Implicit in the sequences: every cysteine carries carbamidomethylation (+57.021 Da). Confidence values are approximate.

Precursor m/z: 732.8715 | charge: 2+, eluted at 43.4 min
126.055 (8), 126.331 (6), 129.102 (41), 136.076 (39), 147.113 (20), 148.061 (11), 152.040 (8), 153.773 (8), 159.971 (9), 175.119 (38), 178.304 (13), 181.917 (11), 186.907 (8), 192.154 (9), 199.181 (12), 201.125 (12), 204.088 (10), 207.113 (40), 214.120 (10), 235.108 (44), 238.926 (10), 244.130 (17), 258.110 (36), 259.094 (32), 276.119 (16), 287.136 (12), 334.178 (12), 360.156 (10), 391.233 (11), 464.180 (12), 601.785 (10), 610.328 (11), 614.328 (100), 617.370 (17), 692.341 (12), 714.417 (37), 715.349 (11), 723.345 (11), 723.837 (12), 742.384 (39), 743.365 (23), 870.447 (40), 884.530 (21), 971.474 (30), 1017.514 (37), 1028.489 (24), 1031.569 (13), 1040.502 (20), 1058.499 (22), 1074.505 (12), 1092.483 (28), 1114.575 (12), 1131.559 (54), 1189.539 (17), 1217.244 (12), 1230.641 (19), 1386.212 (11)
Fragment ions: 614.328 = y6 | 1131.559 = y10 | 235.108 = b2 | 207.113 = a2 | 870.447 = y8 | 136.076 = Imm-Y | 742.384 = y7 | 175.119 = y1 | 1017.514 = y9 | 334.178 = b3 | 287.136 = y2-NH3 | 723.345 = b6 | 214.120 = internal-VN
Peptide matches:
- AYVNFQQPAAAER | firm
PTMs: none; Calculated monoisotopic mass: 1463.7157 Da; Cleavages seen: 7 of 12; Peptide ends: one end was not made by the enzyme

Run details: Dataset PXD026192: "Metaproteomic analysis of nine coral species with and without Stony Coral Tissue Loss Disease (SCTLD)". Metaproteomic survey of the coral holobiont in nine reef-building coral species sampled as apparently healthy colonies or colonies with Stony Coral Tissue Loss Disease (SCTLD), to find molecular traits of disease progression shared across species. The runs here cover six species. Experimental condition: organism: Diploria labyrinthiformis; material: coral nubbin (tissue with skeleton). The peptides result from digestion with trypsin. The experiment used Orbitrap Fusion Lumos as its mass spectrometer.